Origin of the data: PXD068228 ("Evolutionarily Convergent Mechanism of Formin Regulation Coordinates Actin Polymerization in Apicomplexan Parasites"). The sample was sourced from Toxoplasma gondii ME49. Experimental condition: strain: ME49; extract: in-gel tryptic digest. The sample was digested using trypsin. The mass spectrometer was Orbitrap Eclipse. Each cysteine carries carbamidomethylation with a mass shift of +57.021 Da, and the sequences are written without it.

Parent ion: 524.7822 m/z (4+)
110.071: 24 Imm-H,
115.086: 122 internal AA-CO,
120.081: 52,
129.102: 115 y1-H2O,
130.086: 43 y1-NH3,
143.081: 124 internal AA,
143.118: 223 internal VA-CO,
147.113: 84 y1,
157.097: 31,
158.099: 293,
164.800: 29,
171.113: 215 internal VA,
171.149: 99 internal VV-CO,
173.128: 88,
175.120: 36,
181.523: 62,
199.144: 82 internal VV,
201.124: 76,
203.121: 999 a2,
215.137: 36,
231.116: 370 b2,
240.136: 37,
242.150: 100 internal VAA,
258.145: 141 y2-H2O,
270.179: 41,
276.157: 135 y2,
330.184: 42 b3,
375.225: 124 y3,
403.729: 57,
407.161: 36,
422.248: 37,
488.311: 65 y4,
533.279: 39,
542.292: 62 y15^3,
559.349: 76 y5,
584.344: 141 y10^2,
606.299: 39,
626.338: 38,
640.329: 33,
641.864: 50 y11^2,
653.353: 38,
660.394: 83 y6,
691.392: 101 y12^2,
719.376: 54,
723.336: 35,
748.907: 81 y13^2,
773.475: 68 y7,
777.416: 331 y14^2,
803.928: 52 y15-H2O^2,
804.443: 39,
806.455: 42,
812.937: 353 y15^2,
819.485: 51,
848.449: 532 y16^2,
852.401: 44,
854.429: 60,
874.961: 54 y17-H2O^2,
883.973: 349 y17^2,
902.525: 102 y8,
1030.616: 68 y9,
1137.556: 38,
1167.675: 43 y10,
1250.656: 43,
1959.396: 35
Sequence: MVVAAAGDVDHKELTALVEK [high]
Formula: C91H154N24O30S
Theoretical neutral mass: 2095.0983 Da
Bonds covered: 18 of 19
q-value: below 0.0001
Protein match: Peptidase M16 family potein, putative (TGME49_236210, A0A125YS93)
Location: 251-270
Taxon: Toxoplasma gondii
Neutral mass: 2095.100 Da
Stretches of unproven order: M1-V2